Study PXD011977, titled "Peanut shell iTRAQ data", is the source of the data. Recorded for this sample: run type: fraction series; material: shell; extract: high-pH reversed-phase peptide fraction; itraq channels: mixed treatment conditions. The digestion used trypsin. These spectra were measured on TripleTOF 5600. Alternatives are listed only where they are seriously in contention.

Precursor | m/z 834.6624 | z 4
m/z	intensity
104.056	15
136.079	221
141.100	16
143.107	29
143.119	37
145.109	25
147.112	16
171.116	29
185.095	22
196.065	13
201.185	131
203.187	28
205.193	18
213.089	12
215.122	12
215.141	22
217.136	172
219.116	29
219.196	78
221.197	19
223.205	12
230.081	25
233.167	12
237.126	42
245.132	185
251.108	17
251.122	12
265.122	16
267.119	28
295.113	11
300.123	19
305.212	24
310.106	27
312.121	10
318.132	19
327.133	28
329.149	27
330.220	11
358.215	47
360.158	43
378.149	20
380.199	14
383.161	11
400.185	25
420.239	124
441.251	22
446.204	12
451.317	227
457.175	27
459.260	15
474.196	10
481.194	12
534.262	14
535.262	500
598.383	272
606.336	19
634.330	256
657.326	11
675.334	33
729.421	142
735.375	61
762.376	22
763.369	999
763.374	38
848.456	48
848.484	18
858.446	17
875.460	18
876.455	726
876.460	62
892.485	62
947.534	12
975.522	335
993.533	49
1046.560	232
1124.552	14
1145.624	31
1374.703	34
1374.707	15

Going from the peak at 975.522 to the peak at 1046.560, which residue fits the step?
The residue matching the gap of 71.038 is alanine (A), residue mass 71.037.

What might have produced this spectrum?
1) [+304.2054]-DDVELVAVNDPFITTDYMTYMFK[+304.2054] | 99%

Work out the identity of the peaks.
451.317 y1, 598.383 y2, 729.421 y3, 892.485 y4, 993.533 y5, 420.239 b1, 535.262 b2, 634.330 b3, 763.374 b4, 876.460 b5, 975.522 b6, 1046.560 b7, 1145.624 b8, 1374.707 b10, 875.460 y4-NH3, 858.446 b5-H2O, 606.336 a3, 735.375 a4, 848.456 a5, 947.534 a6, 459.260 int. PFIT, 474.196 int. NDPF, 675.334 int. PFITTD, 305.212 intact tag

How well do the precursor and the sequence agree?
We calculate m/z 834.6723, so the error is -11.9 ppm.

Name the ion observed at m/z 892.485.
The ion y4 gives the peak at m/z 892.485; it corresponds to the last 4 residues (YMFK), charge 1+.

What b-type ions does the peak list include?
b1, b2, b3, b4, b5, b6, b7, b8 and b10.